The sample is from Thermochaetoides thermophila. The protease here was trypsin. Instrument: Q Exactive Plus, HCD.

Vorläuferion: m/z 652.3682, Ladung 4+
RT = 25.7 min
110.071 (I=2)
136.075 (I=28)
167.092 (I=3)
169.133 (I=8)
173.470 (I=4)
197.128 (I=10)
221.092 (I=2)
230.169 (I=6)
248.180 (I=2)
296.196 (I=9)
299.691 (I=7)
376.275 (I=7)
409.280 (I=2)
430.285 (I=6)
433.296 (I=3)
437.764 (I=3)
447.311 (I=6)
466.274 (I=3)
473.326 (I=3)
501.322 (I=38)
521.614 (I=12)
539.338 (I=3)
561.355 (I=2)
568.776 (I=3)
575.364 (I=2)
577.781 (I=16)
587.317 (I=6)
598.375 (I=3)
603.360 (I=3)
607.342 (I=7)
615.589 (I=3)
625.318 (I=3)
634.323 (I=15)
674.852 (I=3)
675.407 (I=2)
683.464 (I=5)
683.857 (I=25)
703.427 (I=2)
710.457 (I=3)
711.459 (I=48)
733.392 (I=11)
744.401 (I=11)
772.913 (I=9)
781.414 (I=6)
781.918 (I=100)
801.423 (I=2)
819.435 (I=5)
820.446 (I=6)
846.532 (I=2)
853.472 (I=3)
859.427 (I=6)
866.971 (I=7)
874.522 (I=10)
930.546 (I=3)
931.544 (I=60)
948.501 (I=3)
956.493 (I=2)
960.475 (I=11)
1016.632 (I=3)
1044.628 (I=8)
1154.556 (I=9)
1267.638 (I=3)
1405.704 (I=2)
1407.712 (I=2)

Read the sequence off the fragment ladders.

The precursor, m/z 652.3682 with charge state 4+, has neutral mass 2605.444 Da.

The y ions, taken from the C-terminus, build up from water plus a proton (19.018):
y1 376.275: +357.257 = K(+229.16)
y2 447.311: +71.036 = A
y3 607.342: +160.031 = C(+57.02)
y4 744.401: +137.059 = H
y5 859.427: +115.026 = D
y6 960.475: +101.048 = T
y7 1154.556: +194.081 = H(+57.02)
y8 1267.638: +113.082 = L/I
From: last y ion; to: whole peptide (MH+); difference: 1338.81 = a gap of unknown composition

Stepping through the b ions from the N-terminus, beginning from a proton (1.007):
b2 430.285: +429.278 = possibly L/I + S, or T + V, after taking off the terminal +229.16
b3 501.322: +71.037 = A
b4 598.375: +97.053 = P
b5 711.459: +113.084 = L/I
b6 874.522: +163.063 = Y
b7 931.544: +57.022 = G
b8 1044.628: +113.084 = L/I

From b 1044.628, y 1267.638 and the neutral mass: 295.19 = a gap of unknown composition

From these steps alone: [429.278 Da]APLYGL[295.19 Da]LH[Carbamidomethyl]TDHC[Carbamidomethyl]AK[TMT6plex]. I and L are not distinguished.

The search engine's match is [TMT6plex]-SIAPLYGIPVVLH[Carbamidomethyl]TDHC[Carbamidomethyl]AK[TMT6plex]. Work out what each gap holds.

[TMT6plex]-SI weighs 429.279, for the gap of 429.278.
PVV weighs 295.190, for the gap of 295.19.
Peptide mass: 2605.446 Da (calculated).

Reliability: 0.90
Interpreted peaks:
110.071  imm H
136.075  imm Y
169.133  internal PV-CO
197.128  internal PV
221.092  internal YG
230.169  cleaved tag
296.196  internal PVV
376.275  y1
409.280  internal IPVV
430.285  b2
447.311  y2
473.326  a3
501.322  b3
521.614  y11(3+)
568.776  y7-H2O(2+)
577.781  y7(2+)
598.375  b4
603.360  internal PVVLH[Carbamidomethyl]
607.342  y3
625.318  y8-H2O(2+)
634.323  y8(2+)
674.852  y9-H2O(2+)
683.464  a5
683.857  y9(2+)
711.459  b5
733.392  y10(2+)
744.401  y4
772.913  y11-H2O(2+)
781.918  y11(2+)
846.532  a6
859.427  y5
866.971  y13(2+)
874.522  b6
931.544  b7
948.501  y14(2+)
960.475  y6
1016.632  a8
1044.628  b8
1154.556  y7
1267.638  y8